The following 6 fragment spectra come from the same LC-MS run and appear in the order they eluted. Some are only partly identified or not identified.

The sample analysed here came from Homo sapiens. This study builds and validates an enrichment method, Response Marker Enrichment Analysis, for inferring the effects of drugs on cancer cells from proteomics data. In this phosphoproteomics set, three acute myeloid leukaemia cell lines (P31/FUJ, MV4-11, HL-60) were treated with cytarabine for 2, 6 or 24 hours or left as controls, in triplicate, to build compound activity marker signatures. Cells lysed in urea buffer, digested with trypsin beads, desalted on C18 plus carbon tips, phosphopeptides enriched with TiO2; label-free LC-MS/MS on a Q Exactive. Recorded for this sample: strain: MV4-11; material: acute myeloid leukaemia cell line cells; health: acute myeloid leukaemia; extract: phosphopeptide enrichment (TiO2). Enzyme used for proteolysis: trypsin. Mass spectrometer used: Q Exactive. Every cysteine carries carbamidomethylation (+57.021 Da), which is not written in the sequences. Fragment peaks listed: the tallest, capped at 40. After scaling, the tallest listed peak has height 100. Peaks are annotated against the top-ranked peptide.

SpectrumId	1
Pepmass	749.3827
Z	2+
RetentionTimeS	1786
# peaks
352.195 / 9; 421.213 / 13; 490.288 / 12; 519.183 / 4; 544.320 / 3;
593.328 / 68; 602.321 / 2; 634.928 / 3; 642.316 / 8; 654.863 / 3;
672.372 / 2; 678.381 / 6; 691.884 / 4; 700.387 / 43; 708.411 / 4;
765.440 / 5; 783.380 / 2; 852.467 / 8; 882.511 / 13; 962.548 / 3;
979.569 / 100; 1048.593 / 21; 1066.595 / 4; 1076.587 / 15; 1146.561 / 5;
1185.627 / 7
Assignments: 544.320 [y4] | 672.372 [y5] | 882.511 [y7] | 979.569 [y8] | 490.288 [y8++] | 1146.561 [y9] | 642.316 [y10++] | 352.195 [b3] | 962.548 [y8-NH3] | 1048.593 [y9-H3PO4] | 1185.627 [y10-H3PO4] | 593.328 [y10-H3PO4++] | 421.213 [b4-H3PO4] | 700.387 [precursor-H3PO4++]
Possible peptides:
1) TLHS(ph)PPLQLQQR (0.99)
Matched intensity: 84%

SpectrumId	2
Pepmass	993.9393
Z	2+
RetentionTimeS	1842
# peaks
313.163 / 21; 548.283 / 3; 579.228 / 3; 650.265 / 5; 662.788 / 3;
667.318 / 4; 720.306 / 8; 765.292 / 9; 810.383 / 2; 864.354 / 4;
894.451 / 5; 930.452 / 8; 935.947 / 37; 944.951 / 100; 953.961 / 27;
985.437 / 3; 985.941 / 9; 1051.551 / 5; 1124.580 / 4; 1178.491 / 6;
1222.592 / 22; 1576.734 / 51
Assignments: 548.283 [y5] | 1222.592 [y11] | 1576.734 [y15] | 579.228 [b5] | 650.265 [b6] | 765.292 [b7] | 864.354 [b8] | 1178.491 [b11] | 720.306 [b13++] | 313.163 [b3-H3PO4] | 667.318 [b7-H3PO4] | 894.451 [b9-H3PO4] | 944.951 [precursor-H3PO4++] | 985.437 [precursor-NH3++]
Possible peptides:
1) RSS(ph)PAADVQGENFCAAVK (0.85)
2) RS(ph)SPAADVQGENFCAAVK (0.05)
Matched intensity: 72%

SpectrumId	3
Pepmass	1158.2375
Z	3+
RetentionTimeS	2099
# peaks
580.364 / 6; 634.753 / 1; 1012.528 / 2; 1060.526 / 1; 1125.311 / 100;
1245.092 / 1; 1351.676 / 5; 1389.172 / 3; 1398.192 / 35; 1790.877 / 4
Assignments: 1351.676 [y14] | 1790.877 [y19] | 1398.192 [y28++] | 1389.172 [y28-H2O++] | 580.364 [b5-H3PO4] | 1012.528 [b19-H3PO4++] | 1245.092 [b23-H2O++]
Possible peptides:
1) LLRQS(ph)PPLPGREEEPGLGDSGIQSTPGSGHAPR (0.60)

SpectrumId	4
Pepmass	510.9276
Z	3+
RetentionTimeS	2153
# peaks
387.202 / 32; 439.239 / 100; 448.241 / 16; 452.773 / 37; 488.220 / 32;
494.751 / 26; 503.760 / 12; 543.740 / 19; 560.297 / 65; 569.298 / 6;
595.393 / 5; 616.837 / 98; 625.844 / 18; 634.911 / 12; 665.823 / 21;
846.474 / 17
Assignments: 387.202 [y3] | 488.220 [y8++] | 665.823 [y11++] | 439.239 [y8-H3PO4++] | 503.760 [y9-H3PO4++] | 543.740 [y9-H2O++] | 560.297 [y10-H3PO4++] | 616.837 [y11-H3PO4++]
Possible peptides:
1) SLLLEPPRGT(ph)PDR (0.90)
Matched intensity: 73%

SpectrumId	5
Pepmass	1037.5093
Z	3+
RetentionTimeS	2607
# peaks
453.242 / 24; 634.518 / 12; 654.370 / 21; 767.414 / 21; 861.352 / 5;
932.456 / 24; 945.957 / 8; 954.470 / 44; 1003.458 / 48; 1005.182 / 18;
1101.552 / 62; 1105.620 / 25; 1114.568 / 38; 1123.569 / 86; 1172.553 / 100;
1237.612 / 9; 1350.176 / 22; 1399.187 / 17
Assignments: 654.370 [y5] | 1003.458 [y18++] | 1172.553 [y21++] | 767.414 [b7] | 1105.620 [b10] | 954.470 [y18-H3PO4++] | 1123.569 [y21-H3PO4++]
Possible peptides:
1) KWPQGAVPQLPPSAPATSEMTTT(ph)PERPR (0.30)
2) KWPQGAVPQLPPSAPATS(ph)EMTTTPERPR (0.10)
3) KWPQGAVPQLPPS(ph)APATSEMTTTPERPR (0.05)

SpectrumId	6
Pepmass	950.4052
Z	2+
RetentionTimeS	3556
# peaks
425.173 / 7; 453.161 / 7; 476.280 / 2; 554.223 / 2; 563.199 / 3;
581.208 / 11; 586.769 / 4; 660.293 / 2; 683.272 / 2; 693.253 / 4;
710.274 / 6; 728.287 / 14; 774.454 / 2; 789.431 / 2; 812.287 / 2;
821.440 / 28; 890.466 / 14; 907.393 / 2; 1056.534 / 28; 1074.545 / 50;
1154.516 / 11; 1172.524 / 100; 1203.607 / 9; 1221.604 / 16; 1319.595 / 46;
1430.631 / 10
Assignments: 821.440 [y7] | 1172.524 [y10] | 586.769 [y10++] | 1319.595 [y11] | 660.293 [y11++] | 453.161 [b4] | 728.287 [b6] | 890.466 [y8-H3PO4] | 1074.545 [y10-H3PO4] | 1154.516 [y10-H2O] | 1221.604 [y11-H3PO4] | 1430.631 [y12-NH3] | 710.274 [b6-H2O] | 554.223 [int DYQF]
Possible peptides:
1) SSDYQFPSS(ph)PFTDTLK (0.85)
2) SSDYQFPS(ph)SPFTDTLK (0.05)
Matched intensity: 80%